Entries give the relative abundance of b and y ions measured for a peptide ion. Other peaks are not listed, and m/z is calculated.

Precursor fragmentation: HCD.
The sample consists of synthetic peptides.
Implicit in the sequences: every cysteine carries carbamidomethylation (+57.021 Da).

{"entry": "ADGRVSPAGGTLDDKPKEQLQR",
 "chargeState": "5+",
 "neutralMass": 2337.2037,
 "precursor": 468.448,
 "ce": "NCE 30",
 "peak_list": {"175.1190": [118, "y1"],"187.0713": [189, "b2"],"250.1348": [21, "b5(2+)"],"293.6508": [123, "b6(2+)"],"303.1775": [78, "y2"],"342.1772": [271, "b7(2+)"],"342.8733": [37, "y8(3+)"],"377.6957": [54, "b8(2+)"],"381.2156": [215, "y9(3+)"],"401.2325": [116, "y6(2+)"],"416.2616": [102, "y3"],"419.5580": [65, "y10(3+)"],"449.7589": [586, "y7(2+)"],"457.2527": [236, "y11(3+)"],"490.9352": [179, "y12(3+)"],"499.2623": [116, "b5"],"509.9424": [200, "y13(3+)"],"513.8063": [371, "y8(2+)"],"528.9495": [427, "y14(3+)"],"544.3202": [147, "y4"],"552.6285": [189, "y15(3+)"],"571.3198": [467, "y9(2+)"],"584.9795": [321, "y16(3+)"],"586.2944": [731, "b6"],"628.8333": [1000, "y10(2+)"],"673.3628": [182, "y5"],"683.3471": [158, "b7"],"685.3754": [644, "y11(2+)"],"735.8992": [189, "y12(2+)"],"754.3842": [43, "b8"],"756.3961": [29, "y21(3+)"],"764.4099": [198, "y13(2+)"],"792.9207": [694, "y14(2+)"],"801.4577": [63, "y6"],"828.4392": [284, "y15(2+)"],"898.5105": [489, "y7"],"1026.6055": [30, "y8"],"1256.6593": [33, "y10"]}}

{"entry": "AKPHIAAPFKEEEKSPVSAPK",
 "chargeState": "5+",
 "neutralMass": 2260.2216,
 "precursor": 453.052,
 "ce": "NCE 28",
 "peak_list": {"147.1128": [203, "y1"],"200.1394": [220, "b2"],"217.6292": [102, "b4(2+)"],"244.1656": [950, "y2"],"274.1712": [197, "b5(2+)"],"299.6816": [827, "y6(2+)"],"309.6897": [206, "b6(2+)"],"315.2027": [104, "y3"],"343.1976": [183, "y7(2+)"],"345.2083": [254, "b7(2+)"],"393.7347": [277, "b8(2+)"],"402.2347": [1000, "y4"],"434.2510": [646, "b4"],"467.2689": [106, "b9(2+)"],"471.7664": [71, "y9(2+)"],"483.5893": [50, "b13(3+)"],"501.3031": [265, "y5"],"524.9471": [585, "y14(3+)"],"526.2876": [156, "b14(3+)"],"548.6262": [252, "y15(3+)"],"555.2983": [89, "b15(3+)"],"572.3052": [248, "y16(3+)"],"598.3559": [582, "y6"],"600.8090": [320, "y11(2+)"],"609.9999": [125, "y17(3+)"],"655.6862": [85, "y18(3+)"],"664.8564": [109, "y12(2+)"],"685.3879": [207, "y7"],"738.3907": [70, "y13(2+)"],"786.9171": [200, "y14(2+)"]}}

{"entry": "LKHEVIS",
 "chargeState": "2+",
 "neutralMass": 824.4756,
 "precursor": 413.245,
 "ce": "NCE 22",
 "peak_list": {"106.0499": [163, "y1"],"110.0706": [26, "Imm-H"],"219.1339": [192, "y2"],"242.1863": [44, "b2"],"304.1818": [136, "b5(2+)"],"356.7030": [22, "y6(2+)"],"360.7238": [1000, "b6(2+)"],"508.2878": [46, "b4"],"584.3038": [79, "y5"],"607.3562": [420, "b5"],"712.3988": [44, "y6"],"720.4403": [196, "b6"]}}

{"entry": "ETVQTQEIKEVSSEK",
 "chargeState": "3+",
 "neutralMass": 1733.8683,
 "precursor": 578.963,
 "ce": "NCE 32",
 "peak_list": {"147.1128": [222, "y1"],"231.0975": [183, "b2"],"276.1554": [51, "y2"],"363.1874": [64, "y3"],"403.7163": [77, "y7(2+)"],"450.2195": [190, "y4"],"460.2584": [79, "y8(2+)"],"524.7797": [55, "y9(2+)"],"549.2878": [130, "y5"],"588.8090": [148, "y10(2+)"],"639.3328": [1000, "y11(2+)"],"643.3353": [13, "b11(2+)"],"678.3304": [236, "y6"],"686.8514": [24, "b12(2+)"],"703.3621": [425, "y12(2+)"],"752.8963": [299, "y13(2+)"],"803.4202": [55, "y14(2+)"],"806.4254": [233, "y7"],"919.5095": [153, "y8"],"1048.5521": [168, "y9"],"1176.6107": [61, "y10"],"1277.6583": [67, "y11"]}}

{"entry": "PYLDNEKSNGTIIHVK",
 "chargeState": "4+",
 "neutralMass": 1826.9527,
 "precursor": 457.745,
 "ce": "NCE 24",
 "peak_list": {"147.1128": [235, "y1"],"246.1812": [164, "y2"],"248.6657": [158, "y4(2+)"],"261.1234": [210, "b2"],"305.2078": [238, "y5(2+)"],"383.2401": [352, "y3"],"489.2344": [205, "b4"],"496.3242": [1000, "y4"],"523.2861": [227, "y14(3+)"],"559.7593": [116, "b10(2+)"],"577.6406": [300, "y15(3+)"],"603.2773": [130, "b5"],"609.4083": [498, "y5"],"610.2831": [233, "b11(2+)"],"727.8835": [221, "y13(2+)"]}}

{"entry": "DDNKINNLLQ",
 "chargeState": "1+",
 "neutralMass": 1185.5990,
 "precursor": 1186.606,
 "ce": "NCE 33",
 "peak_list": {"147.0764": [51, "y1"],"231.0612": [123, "b2"],"260.1605": [19, "y2"],"345.1041": [237, "b3"],"473.1991": [414, "b4"],"586.2831": [1000, "b5"],"700.3260": [342, "b6"],"814.3690": [287, "b7"],"842.5094": [32, "y7"],"927.4531": [243, "b8"],"956.5524": [55, "y8"],"1040.5371": [146, "b9"]}}

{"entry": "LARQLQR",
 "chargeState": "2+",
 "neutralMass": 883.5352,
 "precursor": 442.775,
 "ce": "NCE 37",
 "peak_list": {"175.1190": [1000, "y1"],"185.1284": [70, "b2"],"303.1775": [66, "y2"],"341.2296": [244, "b3"],"386.2328": [51, "y6(2+)"],"416.2616": [96, "y3"],"469.2881": [181, "b4"],"544.3202": [366, "y4"],"582.3722": [96, "b5"],"710.4308": [220, "b6"]}}

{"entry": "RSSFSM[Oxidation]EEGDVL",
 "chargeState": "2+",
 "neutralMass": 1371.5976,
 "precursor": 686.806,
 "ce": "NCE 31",
 "peak_list": {"132.1019": [91, "y1"],"231.1703": [148, "y2"],"331.1725": [31, "b3"],"421.1791": [98, "b7(2+)"],"478.2408": [180, "b4"],"485.7004": [73, "b8(2+)"],"514.2111": [38, "b9(2+)"],"565.2729": [160, "b5"],"571.7245": [66, "b10(2+)"],"712.3083": [309, "b6"],"841.3509": [275, "b7"],"970.3935": [139, "b8"],"1027.4149": [83, "b9"],"1142.4419": [1000, "b10"],"1241.5103": [90, "b11"]}}

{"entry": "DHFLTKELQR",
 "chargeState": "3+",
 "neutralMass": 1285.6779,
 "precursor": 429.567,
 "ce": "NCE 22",
 "peak_list": {"175.1190": [65, "y1"],"208.6344": [14, "y3(2+)"],"253.0931": [460, "b2"],"273.1557": [28, "y4(2+)"],"303.1775": [89, "y2"],"307.6503": [8, "b5(2+)"],"337.2032": [111, "y5(2+)"],"371.6978": [23, "b6(2+)"],"387.7271": [119, "y6(2+)"],"400.1616": [154, "b3"],"416.2616": [320, "y3"],"436.2191": [151, "b7(2+)"],"444.2691": [203, "y7(2+)"],"513.2456": [117, "b4"],"517.8033": [1000, "y8(2+)"],"545.3042": [446, "y4"],"556.7904": [13, "b9(2+)"],"614.2933": [121, "b5"],"673.3992": [50, "y5"],"742.3882": [36, "b6"],"774.4468": [27, "y6"],"871.4308": [5, "b7"]}}

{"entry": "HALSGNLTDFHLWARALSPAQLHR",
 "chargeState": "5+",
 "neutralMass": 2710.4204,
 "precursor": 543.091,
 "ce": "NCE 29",
 "peak_list": {"156.5926": [43, "y2(2+)"],"175.1190": [176, "y1"],"209.1033": [389, "b2"],"213.1346": [74, "y3(2+)"],"277.1639": [60, "y4(2+)"],"290.6455": [57, "b6(2+)"],"312.1779": [338, "y2"],"322.1874": [89, "b3"],"347.1876": [51, "b7(2+)"],"361.2088": [121, "y6(2+)"],"397.7114": [92, "b8(2+)"],"404.7249": [40, "y7(2+)"],"409.2194": [78, "b4"],"425.2619": [550, "y3"],"466.2408": [182, "b5"],"469.2652": [52, "y12(3+)"],"506.9599": [77, "y13(3+)"],"552.6462": [389, "y14(3+)"],"553.3205": [598, "y4"],"573.9620": [15, "b15(3+)"],"580.2838": [1000, "b6"],"597.2885": [75, "b11(2+)"],"597.6411": [17, "b16(3+)"],"601.6690": [270, "y15(3+)"],"610.3546": [86, "y11(2+)"],"624.3576": [78, "y5"],"635.3357": [120, "b17(3+)"],"640.0114": [572, "y16(3+)"],"653.8306": [151, "b12(2+)"],"664.3464": [635, "b18(3+)"],"673.6939": [896, "y17(3+)"],"693.3679": [263, "b7"],"703.3942": [327, "y12(2+)"],"711.3886": [135, "y18(3+)"],"720.3763": [264, "b20(3+)"],"749.4029": [38, "y19(3+)"],"759.9362": [340, "y13(2+)"],"763.0626": [117, "b21(3+)"],"768.4100": [74, "y20(3+)"],"797.4207": [141, "y21(3+)"],"808.4424": [91, "y7"],"828.4657": [110, "y14(2+)"],"901.9999": [33, "y15(2+)"],"909.4424": [117, "b9"],"952.4999": [22, "b17(2+)"],"959.5134": [29, "y16(2+)"],"996.0159": [16, "b18(2+)"],"1010.0372": [20, "y17(2+)"],"1056.5109": [33, "b10"],"1066.5792": [22, "y18(2+)"]}}